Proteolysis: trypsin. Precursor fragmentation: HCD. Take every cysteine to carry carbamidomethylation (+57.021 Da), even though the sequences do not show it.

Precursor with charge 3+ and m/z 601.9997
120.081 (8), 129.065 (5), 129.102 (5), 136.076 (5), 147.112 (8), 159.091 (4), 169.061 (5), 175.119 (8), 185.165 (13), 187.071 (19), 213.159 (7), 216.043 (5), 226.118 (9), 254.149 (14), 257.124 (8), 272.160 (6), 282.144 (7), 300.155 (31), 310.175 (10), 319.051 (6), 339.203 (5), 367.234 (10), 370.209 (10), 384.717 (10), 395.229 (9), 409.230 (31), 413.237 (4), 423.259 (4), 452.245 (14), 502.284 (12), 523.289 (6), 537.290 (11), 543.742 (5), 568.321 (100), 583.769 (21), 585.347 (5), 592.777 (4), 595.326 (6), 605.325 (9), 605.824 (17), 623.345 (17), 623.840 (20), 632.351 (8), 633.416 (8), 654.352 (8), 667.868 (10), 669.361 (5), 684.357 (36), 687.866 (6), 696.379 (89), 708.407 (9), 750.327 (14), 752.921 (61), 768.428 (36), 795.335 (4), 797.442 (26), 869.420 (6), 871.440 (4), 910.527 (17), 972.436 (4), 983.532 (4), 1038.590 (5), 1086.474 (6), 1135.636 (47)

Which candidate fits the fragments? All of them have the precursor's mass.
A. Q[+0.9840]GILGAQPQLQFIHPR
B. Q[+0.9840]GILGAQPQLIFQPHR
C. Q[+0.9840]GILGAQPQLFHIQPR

B fits best. Tally of matched b and y ions: 15 for A, 17 for B and 14 for C.

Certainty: 0.99
Peak labels:
y1: 175.119
y3: 409.230
y4: 537.290
y5: 684.357
y6: 797.442
y7: 910.527
y8: 1038.590
y9: 1135.636
y9 2+: 568.321
y10 2+: 632.351
y11 2+: 667.868
y12 2+: 696.379
y13 2+: 752.921
y13 3+: 502.284
b2: 187.071
b3: 300.155
b4: 413.237
b7: 669.361
y10-NH3 2+: 623.840
y12-NH3 2+: 687.866
b2-H2O: 169.061
b3-H2O: 282.144
b4-H2O: 395.229
b5-H2O: 452.245
b6-H2O: 523.289
a3: 272.160
int(GA): 129.065
int(QP): 226.118
int(GAQ): 257.124
int(PQL): 339.203
int(LGAQ): 370.209
imm. F: 120.081